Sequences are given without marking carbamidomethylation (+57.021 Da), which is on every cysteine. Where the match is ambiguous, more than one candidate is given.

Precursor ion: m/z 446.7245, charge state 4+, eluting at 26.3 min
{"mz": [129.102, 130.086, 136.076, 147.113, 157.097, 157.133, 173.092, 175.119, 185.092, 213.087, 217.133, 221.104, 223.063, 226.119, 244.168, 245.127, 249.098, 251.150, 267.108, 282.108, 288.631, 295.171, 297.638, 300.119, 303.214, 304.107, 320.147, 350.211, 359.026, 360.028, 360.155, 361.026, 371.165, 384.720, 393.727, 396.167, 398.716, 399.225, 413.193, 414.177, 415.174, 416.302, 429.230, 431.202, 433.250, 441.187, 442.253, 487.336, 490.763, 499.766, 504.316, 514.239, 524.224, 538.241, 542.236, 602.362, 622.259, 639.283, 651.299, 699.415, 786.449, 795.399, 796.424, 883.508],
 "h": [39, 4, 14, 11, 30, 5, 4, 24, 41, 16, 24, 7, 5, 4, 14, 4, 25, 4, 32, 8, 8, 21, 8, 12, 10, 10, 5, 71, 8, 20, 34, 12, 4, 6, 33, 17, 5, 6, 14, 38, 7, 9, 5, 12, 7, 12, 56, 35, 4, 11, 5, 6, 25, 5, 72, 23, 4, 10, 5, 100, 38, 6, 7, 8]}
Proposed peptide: EHFQPFDPSPDAIKR
ID confidence: 99%
Mods: none | Molecular formula: C81H118N22O24 | Calculated mass: 1782.8689 Da | Precursor error: -0.0 ppm | Explained intensity: 77%
Interpreted peaks: 157.097 is int(PS-28) | 175.119 is y1 | 185.092 is int(PS) | 213.087 is int(DP) | 217.133 is int(PF-28) | 226.119 is int(QP) | 245.127 is int(PF) | 249.098 is b2-18 | 267.108 is b2 | 282.108 is int(DPS-18) | 295.171 is y8(3+) | 300.119 is int(DPS) | 303.214 is y2 | 320.147 is b5(2+) | 350.211 is y6(2+) | 360.155 is int(PFD) | 384.720 is y7-18(2+) | 393.727 is y7(2+) | 396.167 is b3-18 | 413.193 is int(HFQ) | 414.177 is b3 | 416.302 is y3 | 433.250 is y8-18(2+) | 442.253 is y8(2+) | 487.336 is y4 | 490.763 is y9-18(2+) | 499.766 is y9(2+) | 514.239 is a4 | 524.224 is b4-18 | 542.236 is b4 | 602.362 is y5 | 622.259 is b5-17 | 639.283 is b5 | 699.415 is y6 | 786.449 is y7

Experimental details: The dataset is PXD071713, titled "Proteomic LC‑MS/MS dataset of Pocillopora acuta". Origin (species): Pocillopora acuta. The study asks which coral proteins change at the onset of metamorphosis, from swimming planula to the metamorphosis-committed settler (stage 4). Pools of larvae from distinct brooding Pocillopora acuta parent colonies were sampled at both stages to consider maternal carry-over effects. The sample: material: whole larvae (pool of 10); time: planula larva. Proteolytic enzyme: trypsin. Instrument: Q Exactive HF, HCD.